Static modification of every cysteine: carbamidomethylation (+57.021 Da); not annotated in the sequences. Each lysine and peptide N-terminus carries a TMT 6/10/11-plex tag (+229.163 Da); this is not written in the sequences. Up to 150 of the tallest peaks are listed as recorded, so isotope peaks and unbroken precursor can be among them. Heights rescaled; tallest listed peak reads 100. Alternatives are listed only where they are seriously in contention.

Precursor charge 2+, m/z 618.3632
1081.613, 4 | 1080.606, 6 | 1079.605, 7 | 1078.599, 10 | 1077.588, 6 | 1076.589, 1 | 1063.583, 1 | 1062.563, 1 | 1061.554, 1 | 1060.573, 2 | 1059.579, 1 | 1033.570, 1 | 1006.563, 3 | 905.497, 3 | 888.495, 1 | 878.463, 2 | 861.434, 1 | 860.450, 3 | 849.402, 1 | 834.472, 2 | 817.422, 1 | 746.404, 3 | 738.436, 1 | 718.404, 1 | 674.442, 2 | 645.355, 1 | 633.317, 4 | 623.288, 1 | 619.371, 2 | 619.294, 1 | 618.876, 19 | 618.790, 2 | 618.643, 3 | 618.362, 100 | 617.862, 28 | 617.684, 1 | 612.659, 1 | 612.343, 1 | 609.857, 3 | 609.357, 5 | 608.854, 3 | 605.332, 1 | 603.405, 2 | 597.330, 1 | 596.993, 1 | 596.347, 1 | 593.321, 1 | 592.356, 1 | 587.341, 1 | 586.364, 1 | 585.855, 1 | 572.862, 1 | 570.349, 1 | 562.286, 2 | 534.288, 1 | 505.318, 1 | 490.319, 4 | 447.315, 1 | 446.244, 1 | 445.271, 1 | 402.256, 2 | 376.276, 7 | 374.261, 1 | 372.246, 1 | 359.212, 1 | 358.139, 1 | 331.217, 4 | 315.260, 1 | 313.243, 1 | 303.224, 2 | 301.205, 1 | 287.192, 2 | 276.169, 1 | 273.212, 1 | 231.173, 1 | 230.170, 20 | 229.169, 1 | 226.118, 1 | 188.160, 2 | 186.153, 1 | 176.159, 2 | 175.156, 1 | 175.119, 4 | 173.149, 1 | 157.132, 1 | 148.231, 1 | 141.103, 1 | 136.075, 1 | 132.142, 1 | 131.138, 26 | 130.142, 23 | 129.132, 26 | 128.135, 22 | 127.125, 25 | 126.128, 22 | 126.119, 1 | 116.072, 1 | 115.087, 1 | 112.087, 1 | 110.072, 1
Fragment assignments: 618.362 precursor 2+; 131.138 reporter ion; 129.132 reporter ion; 127.125 reporter ion; 130.142 reporter ion; 126.128 reporter ion; 128.135 reporter ion; 230.170 intact tag; 376.276 y(1); 609.357 precursor-H2O 2+; 633.317 b(4); 490.319 y(2); 331.217 b(1); 860.450 b(6); 905.497 y(6); 746.404 b(5); 609.857 precursor-H2O 2+ iso1; 402.256 b(2); 834.472 y(5); 674.442 y(4); 603.405 y(3); 562.286 b(3); 303.224 a(1); 605.332 a(4); 231.173 intact tag iso1; 126.119 reporter ion; 534.288 a(3); 132.142 reporter ion iso1; 374.261 a(2)
Candidate: TACAINK
Confidence in the match: 0.99
Formula: C47[13C]8H96N12[15N]2O15S | Precursor mass error: +0.7 ppm | Backbone bonds with an ion: 6 of 6 | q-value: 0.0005 | Neutral mass: 1234.712 Da | Order not fixed by the main ion series: none

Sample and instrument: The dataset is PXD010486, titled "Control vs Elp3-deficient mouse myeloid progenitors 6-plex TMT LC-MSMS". Source species: Mus musculus. Conditions of this sample: material: bone marrow myeloid progenitor cells (Lineage- Sca1- Kit+); genotypes mixed: control (Elp3 floxed) and Elp3-deficient (Elp3 floxed vav-iCre), 3 each. For digestion, trypsin was used. Instrument for these spectra: Q Exactive.